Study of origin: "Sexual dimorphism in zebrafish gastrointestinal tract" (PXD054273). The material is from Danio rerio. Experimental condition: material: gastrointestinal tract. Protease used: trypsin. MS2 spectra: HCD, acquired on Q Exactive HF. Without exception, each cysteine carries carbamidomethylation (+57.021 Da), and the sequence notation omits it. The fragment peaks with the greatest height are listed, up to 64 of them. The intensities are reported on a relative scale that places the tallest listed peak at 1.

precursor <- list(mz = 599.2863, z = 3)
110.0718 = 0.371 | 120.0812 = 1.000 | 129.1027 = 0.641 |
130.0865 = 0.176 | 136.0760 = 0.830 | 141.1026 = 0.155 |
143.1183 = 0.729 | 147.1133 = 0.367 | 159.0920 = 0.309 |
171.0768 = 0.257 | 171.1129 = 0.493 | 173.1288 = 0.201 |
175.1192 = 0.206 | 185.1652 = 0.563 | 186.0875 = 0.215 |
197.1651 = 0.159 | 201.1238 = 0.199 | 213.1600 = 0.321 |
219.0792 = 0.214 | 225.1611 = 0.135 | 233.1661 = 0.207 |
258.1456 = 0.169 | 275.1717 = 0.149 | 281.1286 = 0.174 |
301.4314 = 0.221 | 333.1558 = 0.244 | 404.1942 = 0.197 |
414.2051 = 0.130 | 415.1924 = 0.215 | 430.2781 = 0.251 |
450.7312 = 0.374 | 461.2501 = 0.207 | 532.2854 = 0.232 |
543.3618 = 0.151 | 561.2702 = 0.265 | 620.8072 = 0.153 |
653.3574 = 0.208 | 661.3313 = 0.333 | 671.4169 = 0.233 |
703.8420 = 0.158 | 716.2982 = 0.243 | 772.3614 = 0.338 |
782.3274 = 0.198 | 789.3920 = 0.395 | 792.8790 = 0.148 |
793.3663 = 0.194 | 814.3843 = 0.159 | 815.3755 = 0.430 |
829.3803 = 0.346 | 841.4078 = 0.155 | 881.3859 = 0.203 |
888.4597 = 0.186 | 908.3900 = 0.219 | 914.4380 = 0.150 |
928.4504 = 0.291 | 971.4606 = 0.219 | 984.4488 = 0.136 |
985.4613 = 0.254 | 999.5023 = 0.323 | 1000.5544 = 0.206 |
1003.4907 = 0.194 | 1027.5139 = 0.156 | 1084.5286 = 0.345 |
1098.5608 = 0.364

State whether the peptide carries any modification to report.
Modifications to report: none.

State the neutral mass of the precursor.
1794.837 Da, the result of (m/z minus 1.00728) times 3.

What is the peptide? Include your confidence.
FGQAGFNADVQEAWQK (confident, 99%)

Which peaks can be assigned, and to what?
mz,ion
147.1133,y1
275.1717,y2
461.2501,y3
532.2854,y4
661.3313,y5
789.3920,y6
888.4597,y7
1003.4907,y8
333.1558,b3
404.1942,b4
793.3663,b8
908.3900,b9
129.1027,y1-H2O
130.0865,y1-NH3
258.1456,y2-NH3
772.3614,y6-NH3
120.0812,immonium F
159.0920,immonium W

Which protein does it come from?
Hemoglobin subunit beta-1 (ba1, Q90486), residues 119 to 134.

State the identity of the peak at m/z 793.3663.
The peak at m/z 793.3663 comes from b8, that is, the first 8 residues (FGQAGFNA), charge 1+.

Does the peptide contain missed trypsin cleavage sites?
No.

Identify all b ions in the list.
b3, b4, b8 and b9.